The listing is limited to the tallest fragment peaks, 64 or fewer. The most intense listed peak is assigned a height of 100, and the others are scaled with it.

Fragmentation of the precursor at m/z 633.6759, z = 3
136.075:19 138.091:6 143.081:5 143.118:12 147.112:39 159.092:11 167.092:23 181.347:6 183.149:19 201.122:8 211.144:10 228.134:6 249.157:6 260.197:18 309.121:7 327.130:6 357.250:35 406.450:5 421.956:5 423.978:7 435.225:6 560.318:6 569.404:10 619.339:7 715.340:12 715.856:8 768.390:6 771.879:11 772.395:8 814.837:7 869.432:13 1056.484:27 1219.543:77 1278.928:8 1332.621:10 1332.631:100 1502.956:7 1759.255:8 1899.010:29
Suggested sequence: [+57.0215]-HLDDRNTFYLPIPLK
Confidence: moderate
Explained peaks: 136.075 is imm(Y), 147.112 is y_1, 167.092 is a_1, 183.149 is LP-CO internal, 211.144 is LP internal, 260.197 is y_2, 357.250 is y_3, 715.340 is b_11++, 771.879 is b_12++, 1056.484 is b_8, 1219.543 is b_9, 1332.631 is b_10, 1899.010 is precursor

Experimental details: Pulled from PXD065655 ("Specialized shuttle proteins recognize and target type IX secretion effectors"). The specimen is from Flavobacterium johnsoniae. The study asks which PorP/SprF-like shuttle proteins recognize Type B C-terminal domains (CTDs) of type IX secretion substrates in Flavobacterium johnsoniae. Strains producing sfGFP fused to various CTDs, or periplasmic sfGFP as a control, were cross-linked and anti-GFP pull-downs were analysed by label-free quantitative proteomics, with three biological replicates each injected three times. Recorded for this sample: strain: CJ1827 (streptomycin-resistant derivative of ATCC 17061); material: cell lysate; medium: Casitone Yeast Extract (CYE); extract: anti-GFP co-immunoprecipitation after DSSO cross-linking. Protease used: trypsin. MS used: Q Exactive Plus. Fragments with a clear isotope pattern were recalculated as singly charged ions.